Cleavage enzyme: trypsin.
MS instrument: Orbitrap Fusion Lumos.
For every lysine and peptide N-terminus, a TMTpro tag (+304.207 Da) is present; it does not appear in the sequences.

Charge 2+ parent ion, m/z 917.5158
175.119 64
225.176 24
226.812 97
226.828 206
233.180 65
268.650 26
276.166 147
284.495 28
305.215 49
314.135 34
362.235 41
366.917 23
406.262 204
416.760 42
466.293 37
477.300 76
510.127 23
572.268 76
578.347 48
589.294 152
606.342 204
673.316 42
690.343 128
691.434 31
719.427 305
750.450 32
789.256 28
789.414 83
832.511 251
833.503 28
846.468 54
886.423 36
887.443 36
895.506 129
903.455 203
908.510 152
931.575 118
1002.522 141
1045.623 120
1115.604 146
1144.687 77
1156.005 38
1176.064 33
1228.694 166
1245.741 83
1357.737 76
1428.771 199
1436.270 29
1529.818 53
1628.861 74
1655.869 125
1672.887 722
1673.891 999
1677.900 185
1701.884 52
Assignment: TAELLVNVTPSETR (prob. 99%)
PTMs: only the fixed ones
Precursor mass error: +0.1 ppm
Intensity explained: 51%
Order not fixed by the main ion series: P10-E12
Annotated peaks:
175.119 64 y1
225.176 24 ?
226.812 97 ?
226.828 206 ?
233.180 65 ?
268.650 26 ?
276.166 147 y2
284.495 28 ?
305.215 49 intact tag
314.135 34 int PSE
362.235 41 ?
366.917 23 ?
406.262 204 b1
416.760 42 ?
466.293 37 ?
477.300 76 b2
510.127 23 ?
572.268 76 y5-NH3
578.347 48 a3
589.294 152 y5
606.342 204 b3
673.316 42 y6-NH3
690.343 128 y6
691.434 31 a4
719.427 305 b4
750.450 32 ?
789.256 28 ?
789.414 83 y7
832.511 251 b5
833.503 28 ?
846.468 54 ?
886.423 36 y8-NH3
887.443 36 ?
895.506 129 ?
903.455 203 y8
908.510 152 precursor-H2O^2+
931.575 118 b6
1002.522 141 y9
1045.623 120 b7
1115.604 146 y10
1144.687 77 b8
1156.005 38 ?
1176.064 33 ?
1228.694 166 y11
1245.741 83 b9
1357.737 76 y12
1428.771 199 y13
1436.270 29 ?
1529.818 53 ?
1628.861 74 ?
1655.869 125 ?
1672.887 722 ?
1673.891 999 ?
1677.900 185 ?
1701.884 52 ?